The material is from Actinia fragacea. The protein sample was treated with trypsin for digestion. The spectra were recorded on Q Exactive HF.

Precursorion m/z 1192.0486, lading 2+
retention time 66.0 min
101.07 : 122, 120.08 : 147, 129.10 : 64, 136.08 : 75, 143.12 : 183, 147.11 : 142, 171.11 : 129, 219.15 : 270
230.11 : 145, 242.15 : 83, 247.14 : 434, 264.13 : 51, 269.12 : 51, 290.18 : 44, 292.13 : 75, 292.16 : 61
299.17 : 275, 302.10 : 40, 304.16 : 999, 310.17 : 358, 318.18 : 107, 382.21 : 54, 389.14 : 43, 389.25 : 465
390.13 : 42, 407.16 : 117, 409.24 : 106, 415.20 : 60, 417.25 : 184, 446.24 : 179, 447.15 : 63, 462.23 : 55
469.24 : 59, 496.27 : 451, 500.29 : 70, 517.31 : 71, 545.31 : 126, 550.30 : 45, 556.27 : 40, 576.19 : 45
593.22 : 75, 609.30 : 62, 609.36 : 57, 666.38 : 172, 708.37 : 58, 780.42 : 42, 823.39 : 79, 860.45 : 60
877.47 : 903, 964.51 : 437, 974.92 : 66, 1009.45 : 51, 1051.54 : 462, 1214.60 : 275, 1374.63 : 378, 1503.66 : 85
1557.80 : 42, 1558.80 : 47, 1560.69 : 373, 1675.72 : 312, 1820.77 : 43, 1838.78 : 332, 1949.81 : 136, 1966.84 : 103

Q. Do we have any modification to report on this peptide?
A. Yes - carbamidomethylation on C10.

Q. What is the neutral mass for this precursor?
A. 2382.083 Da, obtained as 2 × (m/z − 1.00728).

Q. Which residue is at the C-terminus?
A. Lysine, K.

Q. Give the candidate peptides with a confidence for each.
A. VFGIQYDGEC[+57.0215]YSSPNGLSVYK - firm, 99%

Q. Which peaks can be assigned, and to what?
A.
304.16,b3
877.47,y8
389.25,a4
1051.54,y10
496.27,y4
964.51,y9
247.14,b2
1374.63,y12
1560.69,y14
310.17,y2
1838.78,y16
1675.72,y15
1214.60,y11
299.17,GIQ internal
219.15,a2
417.25,b4
143.12,GI-CO internal
446.24,FGIQ internal
666.38,y6
120.08,immonium F
147.11,y1
1949.81,y17-NH3
171.11,GI internal
545.31,b5
101.07,immonium Q
407.16,QYD internal
318.18,FGI internal
409.24,y3
1966.84,y17
1503.66,y13
242.15,IQ internal
823.39,b7
292.13,QY internal
136.08,immonium Y
517.31,a5
974.92,y17-H2O++
129.10,y1-H2O
292.16,y2-H2O
860.45,y8-NH3
469.24,PNGLS internal
708.37,b6
609.36,y5
462.23,GIQY internal
382.21,PNGL internal
1009.45,b9
269.12,PNG internal
264.13,QY-CO internal
1820.77,y16-H2O
780.42,y7
302.10,DGE internal

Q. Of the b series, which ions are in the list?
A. b2, b3, b4, b5, b6, b7 and b9.

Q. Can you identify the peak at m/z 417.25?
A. The peak at m/z 417.25 is the ion b4, which here means the first 4 residues (VFGI), charge 1+.

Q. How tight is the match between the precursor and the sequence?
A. Calculated m/z 1192.0492 implies an error of -0.5 ppm.